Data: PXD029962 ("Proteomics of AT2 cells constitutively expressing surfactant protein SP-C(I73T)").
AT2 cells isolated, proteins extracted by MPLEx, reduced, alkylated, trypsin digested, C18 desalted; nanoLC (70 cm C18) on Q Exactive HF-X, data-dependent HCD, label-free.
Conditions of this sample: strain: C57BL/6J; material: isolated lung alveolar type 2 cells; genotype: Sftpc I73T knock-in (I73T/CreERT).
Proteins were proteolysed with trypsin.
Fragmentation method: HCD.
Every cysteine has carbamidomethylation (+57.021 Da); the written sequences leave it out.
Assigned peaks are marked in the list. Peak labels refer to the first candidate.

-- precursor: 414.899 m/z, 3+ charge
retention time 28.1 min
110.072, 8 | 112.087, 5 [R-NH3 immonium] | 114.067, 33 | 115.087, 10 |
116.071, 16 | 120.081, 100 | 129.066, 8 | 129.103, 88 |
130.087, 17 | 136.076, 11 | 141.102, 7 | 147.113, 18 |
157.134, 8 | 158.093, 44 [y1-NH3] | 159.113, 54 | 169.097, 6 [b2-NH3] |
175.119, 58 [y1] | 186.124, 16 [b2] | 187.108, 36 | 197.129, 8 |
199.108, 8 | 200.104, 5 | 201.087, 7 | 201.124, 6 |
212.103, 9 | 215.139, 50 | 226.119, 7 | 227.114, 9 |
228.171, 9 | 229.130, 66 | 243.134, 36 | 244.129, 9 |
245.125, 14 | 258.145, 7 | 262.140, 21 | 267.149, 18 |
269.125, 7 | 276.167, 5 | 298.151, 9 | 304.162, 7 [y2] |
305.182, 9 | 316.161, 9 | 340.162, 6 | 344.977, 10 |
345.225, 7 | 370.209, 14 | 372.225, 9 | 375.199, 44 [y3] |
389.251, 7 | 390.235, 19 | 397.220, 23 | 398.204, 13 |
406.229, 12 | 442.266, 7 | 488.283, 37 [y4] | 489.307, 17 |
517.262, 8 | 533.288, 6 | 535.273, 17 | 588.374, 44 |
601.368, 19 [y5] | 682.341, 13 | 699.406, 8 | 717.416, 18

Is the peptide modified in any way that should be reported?
Negative.

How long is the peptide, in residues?
11 residues in total.

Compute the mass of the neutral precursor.
By the relation M = (m/z − 1.00728) × 3, M is 1241.675 Da.

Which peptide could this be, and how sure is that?
GKQEAQLLAER
Confidence: 99%
Likely also present: FFETSAK/2 at m/z 415.21, with y1 147.113, y3 305.182, y4 406.229, y5 535.273, y6 682.341